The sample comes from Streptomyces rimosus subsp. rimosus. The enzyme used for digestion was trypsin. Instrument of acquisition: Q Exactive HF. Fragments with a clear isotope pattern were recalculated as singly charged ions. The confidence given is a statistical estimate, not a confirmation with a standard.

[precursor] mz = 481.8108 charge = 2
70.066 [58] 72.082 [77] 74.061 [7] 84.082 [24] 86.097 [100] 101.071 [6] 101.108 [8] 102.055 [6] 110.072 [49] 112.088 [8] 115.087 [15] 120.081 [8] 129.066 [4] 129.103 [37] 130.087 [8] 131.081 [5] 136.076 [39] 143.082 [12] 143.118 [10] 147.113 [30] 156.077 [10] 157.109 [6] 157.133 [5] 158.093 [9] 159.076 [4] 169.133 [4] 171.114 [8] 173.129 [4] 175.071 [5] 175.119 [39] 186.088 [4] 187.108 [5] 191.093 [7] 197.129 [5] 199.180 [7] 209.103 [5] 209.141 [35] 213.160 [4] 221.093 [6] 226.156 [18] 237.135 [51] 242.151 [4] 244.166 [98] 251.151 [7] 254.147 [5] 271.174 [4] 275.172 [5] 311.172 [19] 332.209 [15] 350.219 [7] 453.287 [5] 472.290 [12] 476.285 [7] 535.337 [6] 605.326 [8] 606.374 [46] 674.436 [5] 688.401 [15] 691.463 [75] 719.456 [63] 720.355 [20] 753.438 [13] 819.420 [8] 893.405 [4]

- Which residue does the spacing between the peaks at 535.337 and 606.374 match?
  Peak-to-peak difference 71.037; matches alanine (A), residue mass 71.037.

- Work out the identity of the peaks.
  70.066,imm P
84.082,imm K-NH3
86.097,imm L/I
101.108,imm K
112.088,imm R-NH3
129.103,y1-H2O+
130.087,y1-NH3+
147.113,y1+
226.156,y2-H2O+
237.135,b2-NH3+
244.166,y2+
350.219,b3-NH3+
535.337,b5+
606.374,b6+
691.463,a7+
719.456,b7+

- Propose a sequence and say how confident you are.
    RPIPAALPK	98%

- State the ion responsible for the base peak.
  The ion observed at m/z 86.097 is imm L/I. It represents the immonium ion of leucine or isoleucine.

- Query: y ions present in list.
  y1 and y2.